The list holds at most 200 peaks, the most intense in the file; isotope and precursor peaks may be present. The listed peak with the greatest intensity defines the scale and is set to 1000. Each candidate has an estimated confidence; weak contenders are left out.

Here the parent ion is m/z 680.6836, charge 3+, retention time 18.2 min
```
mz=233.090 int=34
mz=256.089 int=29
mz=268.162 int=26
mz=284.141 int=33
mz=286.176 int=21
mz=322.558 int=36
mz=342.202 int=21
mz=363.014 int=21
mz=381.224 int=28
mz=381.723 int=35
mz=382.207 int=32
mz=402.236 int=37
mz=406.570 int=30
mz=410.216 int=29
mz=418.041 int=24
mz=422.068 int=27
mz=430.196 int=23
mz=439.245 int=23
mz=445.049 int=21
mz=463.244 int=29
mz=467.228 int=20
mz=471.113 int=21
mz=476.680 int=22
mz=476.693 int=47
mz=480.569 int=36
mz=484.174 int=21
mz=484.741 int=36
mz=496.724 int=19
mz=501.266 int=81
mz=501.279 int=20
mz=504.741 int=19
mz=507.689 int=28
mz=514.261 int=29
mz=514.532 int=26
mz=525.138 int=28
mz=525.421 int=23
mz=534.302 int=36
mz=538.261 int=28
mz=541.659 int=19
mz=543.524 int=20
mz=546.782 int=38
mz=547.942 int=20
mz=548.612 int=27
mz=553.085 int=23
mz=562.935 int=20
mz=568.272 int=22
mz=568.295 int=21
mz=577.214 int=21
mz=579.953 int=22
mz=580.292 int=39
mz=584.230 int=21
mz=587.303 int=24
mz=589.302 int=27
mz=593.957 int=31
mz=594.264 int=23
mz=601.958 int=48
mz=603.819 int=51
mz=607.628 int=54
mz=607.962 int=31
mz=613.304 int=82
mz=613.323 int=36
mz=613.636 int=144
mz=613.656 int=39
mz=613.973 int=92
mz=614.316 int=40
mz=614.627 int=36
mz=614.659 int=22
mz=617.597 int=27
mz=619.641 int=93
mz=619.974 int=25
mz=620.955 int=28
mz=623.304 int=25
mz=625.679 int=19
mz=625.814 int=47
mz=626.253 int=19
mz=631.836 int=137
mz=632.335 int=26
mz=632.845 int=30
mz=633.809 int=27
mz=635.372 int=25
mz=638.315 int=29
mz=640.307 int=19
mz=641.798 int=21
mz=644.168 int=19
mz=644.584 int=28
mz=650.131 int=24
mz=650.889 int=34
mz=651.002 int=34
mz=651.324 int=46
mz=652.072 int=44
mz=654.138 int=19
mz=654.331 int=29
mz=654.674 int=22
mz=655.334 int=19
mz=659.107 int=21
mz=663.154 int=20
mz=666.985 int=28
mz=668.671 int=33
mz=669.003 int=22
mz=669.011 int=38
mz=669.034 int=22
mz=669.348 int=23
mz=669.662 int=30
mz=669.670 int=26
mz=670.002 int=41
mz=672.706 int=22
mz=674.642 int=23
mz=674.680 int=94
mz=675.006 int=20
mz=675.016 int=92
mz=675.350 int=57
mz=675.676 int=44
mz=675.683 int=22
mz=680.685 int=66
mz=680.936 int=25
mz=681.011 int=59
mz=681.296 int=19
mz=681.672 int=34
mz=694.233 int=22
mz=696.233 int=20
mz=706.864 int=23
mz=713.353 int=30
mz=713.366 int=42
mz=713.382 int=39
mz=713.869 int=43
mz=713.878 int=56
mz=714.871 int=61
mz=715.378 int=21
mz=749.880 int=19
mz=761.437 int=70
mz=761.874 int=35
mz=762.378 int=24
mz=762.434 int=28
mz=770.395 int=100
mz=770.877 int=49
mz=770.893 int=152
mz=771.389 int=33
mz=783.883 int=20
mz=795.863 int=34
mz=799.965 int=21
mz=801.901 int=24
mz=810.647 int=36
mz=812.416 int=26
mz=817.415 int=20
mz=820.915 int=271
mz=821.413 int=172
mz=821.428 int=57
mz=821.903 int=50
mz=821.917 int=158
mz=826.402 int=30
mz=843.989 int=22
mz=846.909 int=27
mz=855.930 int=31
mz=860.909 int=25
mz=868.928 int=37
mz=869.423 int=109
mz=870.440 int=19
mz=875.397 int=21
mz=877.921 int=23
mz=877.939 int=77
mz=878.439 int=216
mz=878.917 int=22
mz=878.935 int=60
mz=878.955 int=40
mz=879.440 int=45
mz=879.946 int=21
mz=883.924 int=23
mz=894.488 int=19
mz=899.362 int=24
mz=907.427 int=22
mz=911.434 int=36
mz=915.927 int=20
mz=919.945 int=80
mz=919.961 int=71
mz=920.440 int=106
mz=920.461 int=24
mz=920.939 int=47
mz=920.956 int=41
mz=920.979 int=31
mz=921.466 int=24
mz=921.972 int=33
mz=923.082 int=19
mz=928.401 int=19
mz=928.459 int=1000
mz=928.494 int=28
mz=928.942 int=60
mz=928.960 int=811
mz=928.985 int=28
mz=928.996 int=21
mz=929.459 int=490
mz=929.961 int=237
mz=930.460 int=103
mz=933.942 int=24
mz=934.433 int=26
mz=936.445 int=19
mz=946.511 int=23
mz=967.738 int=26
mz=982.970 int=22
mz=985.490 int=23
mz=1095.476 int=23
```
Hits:
1. AITNTNYGICLDSRRSKQ: confident
Mods: none
Molecular formula: C84H142N28O29S
Error: +3.5 ppm
Bond coverage: 9 of 17
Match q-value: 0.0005
Explained peaks:
m/z 761.437: y6
m/z 381.224: y6 2+
m/z 546.782: y9 2+
m/z 631.836: y11 2+
m/z 713.366: y12 2+
m/z 770.395: y13 2+
m/z 820.915: y14 2+
m/z 877.939: y15 2+
m/z 928.459: y16 2+
m/z 286.176: b3
m/z 501.266: b5
m/z 761.874: b14 2+
m/z 501.279: y4-NH3
m/z 538.261: y9-NH3 2+
m/z 868.928: y15-H2O 2+
m/z 869.423: y15-NH3 2+
m/z 919.945: y16-NH3 2+
m/z 268.162: b3-H2O
m/z 382.207: b4-H2O
m/z 674.680: precursor-H2O 3+
m/z 680.685: precursor 3+
m/z 632.335: y11 2+ M+1
m/z 675.016: precursor-H2O 3+ M+1
m/z 675.350: precursor-H2O 3+ M+2
m/z 675.683: precursor-H2O 3+ M+3
m/z 713.869: y12 2+ M+1
m/z 762.378: b14 2+ M+1
m/z 762.434: y6 M+1
m/z 770.893: y13 2+ M+1
m/z 771.389: y13 2+ M+2
m/z 821.413: y14 2+ M+1
m/z 821.917: y14 2+ M+2
m/z 920.440: y16-NH3 2+ M+1
m/z 920.939: y16-NH3 2+ M+2
m/z 928.960: y16 2+ M+1
m/z 929.459: y16 2+ M+2
m/z 929.961: y16 2+ M+3

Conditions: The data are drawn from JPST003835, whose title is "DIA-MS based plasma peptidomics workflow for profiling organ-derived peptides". Taxon: Mus musculus. Experimental condition: material: plasma; extract: endogenous peptide extract. No protease digestion was performed before the peptides were measured. Instrument of acquisition: timsTOF HT.